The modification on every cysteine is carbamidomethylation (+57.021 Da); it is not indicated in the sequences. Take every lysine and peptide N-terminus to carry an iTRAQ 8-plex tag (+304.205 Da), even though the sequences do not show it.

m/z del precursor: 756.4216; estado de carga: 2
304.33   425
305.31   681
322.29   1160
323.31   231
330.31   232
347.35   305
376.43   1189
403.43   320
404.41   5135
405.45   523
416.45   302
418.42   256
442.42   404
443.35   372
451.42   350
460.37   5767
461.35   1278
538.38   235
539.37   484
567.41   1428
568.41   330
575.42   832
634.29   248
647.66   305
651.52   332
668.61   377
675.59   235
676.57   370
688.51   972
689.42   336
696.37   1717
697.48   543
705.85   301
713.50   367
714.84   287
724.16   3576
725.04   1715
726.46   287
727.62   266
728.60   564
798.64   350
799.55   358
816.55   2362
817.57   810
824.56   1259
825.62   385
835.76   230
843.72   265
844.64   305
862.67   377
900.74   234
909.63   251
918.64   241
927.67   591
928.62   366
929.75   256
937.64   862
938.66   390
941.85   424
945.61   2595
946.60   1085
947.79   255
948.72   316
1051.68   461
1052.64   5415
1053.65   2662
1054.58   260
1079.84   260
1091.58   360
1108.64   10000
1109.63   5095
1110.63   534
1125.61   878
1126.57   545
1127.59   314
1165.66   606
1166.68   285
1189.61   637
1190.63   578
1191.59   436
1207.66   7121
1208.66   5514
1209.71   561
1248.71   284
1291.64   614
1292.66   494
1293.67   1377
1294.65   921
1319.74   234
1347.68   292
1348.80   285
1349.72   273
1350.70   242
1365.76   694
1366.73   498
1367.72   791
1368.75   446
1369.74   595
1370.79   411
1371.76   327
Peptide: VYEQLDLTAR
Estimated confidence: 99%
Molecular formula: C60[13C]7H110N17[15N]O21
Precursor error: -0.8 ppm
Cleavages seen: 7 of 9
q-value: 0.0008
Protein: Similar to paraneoplastic antigen (Predicted) (Cdr2l, A6HKM0)
Measured neutral mass: 1510.829 Da
Stretches of unproven order: T8-R10
Peak labels: 330.31 y3-NH3; 347.35 y3; 376.43 a1; 404.41 b1; 405.45 b1 13C; 442.42 y4-H2O; 460.37 y4; 461.35 y4 13C; 539.37 a2; 567.41 b2; 568.41 b2 13C; 575.42 y5; 688.51 y6; 689.42 y6 13C; 696.37 b3; 697.48 b3 13C; 799.55 y7-NH3; 816.55 y7; 817.57 y7 13C; 824.56 b4; 825.62 b4 13C; 909.63 a5; 927.67 y8-H2O; 937.64 b5; 938.66 b5 13C; 945.61 y8; 946.60 y8 13C; 1052.64 b6; 1053.65 b6 13C; 1091.58 y9-NH3; 1108.64 y9; 1109.63 y9 13C; 1165.66 b7; 1166.68 b7 13C; 1248.71 b8-H2O; 1319.74 b9-H2O

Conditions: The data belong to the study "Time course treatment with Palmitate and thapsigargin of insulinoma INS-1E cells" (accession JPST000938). Organism: Rattus rattus. Experimental condition: material: INS-1E insulinoma cells; strain: INS-1E. Protease: trypsin. Precursors were fragmented using CID; instrument: LTQ Orbitrap Velos. Fragment masses are of low resolution, good to about 0.5 m/z.